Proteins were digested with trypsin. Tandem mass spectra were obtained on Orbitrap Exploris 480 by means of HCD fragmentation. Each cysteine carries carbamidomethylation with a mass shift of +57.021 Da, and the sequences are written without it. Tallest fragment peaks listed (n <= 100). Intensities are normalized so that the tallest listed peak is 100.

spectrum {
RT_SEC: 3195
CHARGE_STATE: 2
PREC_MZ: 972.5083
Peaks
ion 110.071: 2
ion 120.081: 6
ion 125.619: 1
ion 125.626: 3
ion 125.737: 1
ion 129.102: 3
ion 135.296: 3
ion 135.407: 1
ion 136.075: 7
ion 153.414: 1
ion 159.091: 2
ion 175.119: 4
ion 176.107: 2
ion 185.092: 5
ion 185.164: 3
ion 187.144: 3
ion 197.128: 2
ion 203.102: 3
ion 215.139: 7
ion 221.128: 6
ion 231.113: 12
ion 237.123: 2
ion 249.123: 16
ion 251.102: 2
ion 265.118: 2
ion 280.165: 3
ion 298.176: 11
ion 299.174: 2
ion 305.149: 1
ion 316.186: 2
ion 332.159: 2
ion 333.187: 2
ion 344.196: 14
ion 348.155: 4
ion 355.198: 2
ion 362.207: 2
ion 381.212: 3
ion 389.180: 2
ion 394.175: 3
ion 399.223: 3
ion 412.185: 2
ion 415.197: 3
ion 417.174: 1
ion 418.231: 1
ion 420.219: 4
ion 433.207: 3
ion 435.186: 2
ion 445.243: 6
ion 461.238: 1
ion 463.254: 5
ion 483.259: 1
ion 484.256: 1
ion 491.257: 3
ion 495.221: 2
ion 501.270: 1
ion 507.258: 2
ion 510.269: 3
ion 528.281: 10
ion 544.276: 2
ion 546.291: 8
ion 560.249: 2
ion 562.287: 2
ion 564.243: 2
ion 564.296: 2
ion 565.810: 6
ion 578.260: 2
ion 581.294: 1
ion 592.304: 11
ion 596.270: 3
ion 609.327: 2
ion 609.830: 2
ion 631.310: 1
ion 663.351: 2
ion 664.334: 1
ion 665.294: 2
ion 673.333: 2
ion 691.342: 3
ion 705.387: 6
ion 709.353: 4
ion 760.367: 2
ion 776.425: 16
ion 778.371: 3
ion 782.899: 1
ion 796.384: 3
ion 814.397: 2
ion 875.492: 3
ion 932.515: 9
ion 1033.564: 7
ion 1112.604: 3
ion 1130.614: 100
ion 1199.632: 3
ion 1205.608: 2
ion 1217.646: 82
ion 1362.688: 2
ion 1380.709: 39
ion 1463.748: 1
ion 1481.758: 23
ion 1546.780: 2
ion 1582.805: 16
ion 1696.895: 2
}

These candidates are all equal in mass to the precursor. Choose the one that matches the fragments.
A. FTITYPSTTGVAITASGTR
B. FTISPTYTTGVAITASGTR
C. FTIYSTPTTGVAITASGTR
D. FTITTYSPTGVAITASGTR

Answer: D
Count of matched b and y ions: 15 for A, 14 for B, 13 for C and 22 for D.

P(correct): 99%
Fragment annotation: 120.081 [immonium F], 136.075 [immonium Y], 175.119 [y1], 185.092 [int(SP)], 187.144 [int(TI-CO)], 197.128 [int(TI-H2O)], 203.102 [int(TT)], 215.139 [int(TI)], 221.128 [a2], 231.113 [b2-H2O], 237.123 [int(TY-CO)], 249.123 [b2], 251.102 [int(YS)], 265.118 [int(TY)], 298.176 [int(TIT-H2O)], 316.186 [int(TIT)], 333.187 [y3], 344.196 [b3-H2O], 348.155 [int(YSP)], 355.198 [int(PTGV)], 362.207 [b3], 420.219 [y4], 445.243 [b4-H2O], 463.254 [b4], 491.257 [y5], 546.291 [b5-H2O], 564.296 [b5], 565.810 [y12(2+)], 592.304 [y6], 609.327 [y13(2+)], 609.830 [y13(2+) 13C], 705.387 [y7], 709.353 [b6-H2O], 776.425 [y8], 782.899 [y16-H2O(2+)], 796.384 [b7-H2O], 814.397 [b7], 875.492 [y9], 932.515 [y10], 1033.564 [y11], 1112.604 [y12-H2O], 1130.614 [y12], 1199.632 [y13-H2O], 1217.646 [y13], 1362.688 [y14-H2O], 1380.709 [y14], 1463.748 [y15-H2O], 1481.758 [y15], 1582.805 [y16]